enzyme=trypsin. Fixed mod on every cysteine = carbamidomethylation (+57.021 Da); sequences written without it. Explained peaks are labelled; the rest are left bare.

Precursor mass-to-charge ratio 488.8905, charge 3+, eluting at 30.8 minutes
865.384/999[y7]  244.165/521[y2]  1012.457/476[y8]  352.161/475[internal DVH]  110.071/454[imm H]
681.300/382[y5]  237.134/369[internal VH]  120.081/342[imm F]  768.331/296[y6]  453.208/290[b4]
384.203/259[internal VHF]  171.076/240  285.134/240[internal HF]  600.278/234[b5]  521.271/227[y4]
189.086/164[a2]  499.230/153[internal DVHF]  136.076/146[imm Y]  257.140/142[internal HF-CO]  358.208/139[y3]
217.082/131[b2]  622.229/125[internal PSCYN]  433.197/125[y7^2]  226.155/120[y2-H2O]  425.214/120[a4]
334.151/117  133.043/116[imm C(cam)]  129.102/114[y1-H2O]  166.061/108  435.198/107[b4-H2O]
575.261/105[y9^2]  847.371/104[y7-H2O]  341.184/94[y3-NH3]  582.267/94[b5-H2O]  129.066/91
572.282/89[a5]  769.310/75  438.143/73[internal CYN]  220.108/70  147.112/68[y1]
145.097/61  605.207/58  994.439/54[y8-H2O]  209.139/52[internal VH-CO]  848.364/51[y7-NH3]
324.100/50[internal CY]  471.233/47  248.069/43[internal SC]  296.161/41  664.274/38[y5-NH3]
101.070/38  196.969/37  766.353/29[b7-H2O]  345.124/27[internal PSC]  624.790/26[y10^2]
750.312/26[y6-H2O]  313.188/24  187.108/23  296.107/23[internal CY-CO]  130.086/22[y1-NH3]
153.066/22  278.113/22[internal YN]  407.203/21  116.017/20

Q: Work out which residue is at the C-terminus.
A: Lysine, written K.

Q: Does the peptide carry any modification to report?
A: No, nothing to report.

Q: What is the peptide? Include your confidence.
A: TDVHFPSCYNPK
Posterior probability: 99%

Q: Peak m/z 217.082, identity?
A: Assignment for m/z 217.082: b2, i.e. the first 2 residues (TD), charge 1+.

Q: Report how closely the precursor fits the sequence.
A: The expected m/z is 488.8907, making the error -0.5 ppm.